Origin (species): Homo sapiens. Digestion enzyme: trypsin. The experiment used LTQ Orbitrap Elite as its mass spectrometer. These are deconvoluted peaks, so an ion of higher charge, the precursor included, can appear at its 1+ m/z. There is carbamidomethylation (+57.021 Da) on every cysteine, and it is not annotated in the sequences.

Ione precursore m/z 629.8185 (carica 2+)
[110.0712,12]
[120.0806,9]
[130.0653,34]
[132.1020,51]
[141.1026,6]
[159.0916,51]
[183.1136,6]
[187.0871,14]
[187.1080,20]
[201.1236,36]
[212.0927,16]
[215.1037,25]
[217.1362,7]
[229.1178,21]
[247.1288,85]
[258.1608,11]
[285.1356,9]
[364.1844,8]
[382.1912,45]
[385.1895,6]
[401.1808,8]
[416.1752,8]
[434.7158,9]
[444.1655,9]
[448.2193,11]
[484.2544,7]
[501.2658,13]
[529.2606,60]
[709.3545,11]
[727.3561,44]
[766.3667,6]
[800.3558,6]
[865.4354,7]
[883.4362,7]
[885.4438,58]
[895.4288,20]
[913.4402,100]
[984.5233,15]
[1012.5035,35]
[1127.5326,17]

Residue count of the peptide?
10 residues long.

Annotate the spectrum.
132.1020 y1, 247.1288 y2, 382.1912 b3, 529.2606 b4, 727.3561 b6, 364.1844 b6^2, 913.4402 b7, 1012.5035 b8, 1127.5326 b9, 229.1178 y2-H2O, 709.3545 b6-H2O, 895.4288 b7-H2O, 448.2193 b7-H2O^2, 217.1362 a2, 501.2658 a4, 885.4438 a7, 187.1080 VD-CO internal, 215.1037 VD internal, 285.1356 HF internal, 385.1895 PTW internal, 401.1808 WVD internal, 416.1752 MHF internal, 484.2544 PTWV internal, 110.0712 imm H, 120.0806 imm F, 159.0916 imm W

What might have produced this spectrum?
IMHFPTWVDL [near certain]